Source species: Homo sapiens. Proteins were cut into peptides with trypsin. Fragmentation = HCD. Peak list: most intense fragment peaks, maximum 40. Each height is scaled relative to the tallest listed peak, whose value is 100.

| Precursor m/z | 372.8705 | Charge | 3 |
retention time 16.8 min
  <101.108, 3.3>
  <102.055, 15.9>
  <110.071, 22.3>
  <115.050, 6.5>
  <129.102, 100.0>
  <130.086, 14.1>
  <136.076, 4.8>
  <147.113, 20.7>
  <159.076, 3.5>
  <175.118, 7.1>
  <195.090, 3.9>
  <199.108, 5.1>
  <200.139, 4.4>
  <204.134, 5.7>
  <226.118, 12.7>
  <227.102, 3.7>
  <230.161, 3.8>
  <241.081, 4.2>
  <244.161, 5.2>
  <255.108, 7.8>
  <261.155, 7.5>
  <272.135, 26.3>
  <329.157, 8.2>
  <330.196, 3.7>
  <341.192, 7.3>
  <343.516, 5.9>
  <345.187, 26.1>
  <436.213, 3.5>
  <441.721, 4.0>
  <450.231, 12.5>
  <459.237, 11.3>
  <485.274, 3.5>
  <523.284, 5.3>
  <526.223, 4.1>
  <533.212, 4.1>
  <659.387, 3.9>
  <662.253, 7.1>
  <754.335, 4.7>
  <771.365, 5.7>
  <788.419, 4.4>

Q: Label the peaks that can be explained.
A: 101.108 (imm. K), 102.055 (imm. E), 129.102 (y1-H2O), 130.086 (y1-NH3), 147.113 (y1), 200.139 (b2), 261.155 (y2), 330.196 (y5^2), 450.231 (y7-H2O^2), 459.237 (y7^2), 523.284 (y8^2), 659.387 (y5), 788.419 (y6)

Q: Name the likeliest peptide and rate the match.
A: AKEEERLNK (high, 99%)

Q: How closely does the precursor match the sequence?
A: Calculated m/z: 372.8718; error: -3.4 ppm.